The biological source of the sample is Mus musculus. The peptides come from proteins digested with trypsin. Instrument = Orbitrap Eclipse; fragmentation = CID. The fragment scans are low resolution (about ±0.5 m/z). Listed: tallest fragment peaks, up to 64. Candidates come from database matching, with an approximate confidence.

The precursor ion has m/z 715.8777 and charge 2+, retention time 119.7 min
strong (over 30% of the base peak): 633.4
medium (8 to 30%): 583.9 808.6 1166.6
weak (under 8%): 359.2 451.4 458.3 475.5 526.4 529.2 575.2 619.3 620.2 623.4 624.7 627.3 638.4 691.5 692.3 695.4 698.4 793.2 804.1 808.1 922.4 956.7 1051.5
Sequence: [TMTpro]-GLYGINEDVF (confident, 99%)
Modifications: a TMTpro tag on the N-terminus | Formula: C60[13C]7H100N12[15N]2O20 | Calculated mass: 1429.7414 Da | Error: -0.4 ppm | Explained intensity: 22% | Cleavages seen: 5 of 9 | Measured neutral mass: 1429.741 Da | Peptide ends: one end was not made by the enzyme | Order taken from the database: G1-L2, G4-I5, E7-D8, V9-F10
Assignments:
808.6  b5
1166.6  b8
638.4  b3
623.4  y5
475.5  b2
458.3  b2-NH3
922.4  b6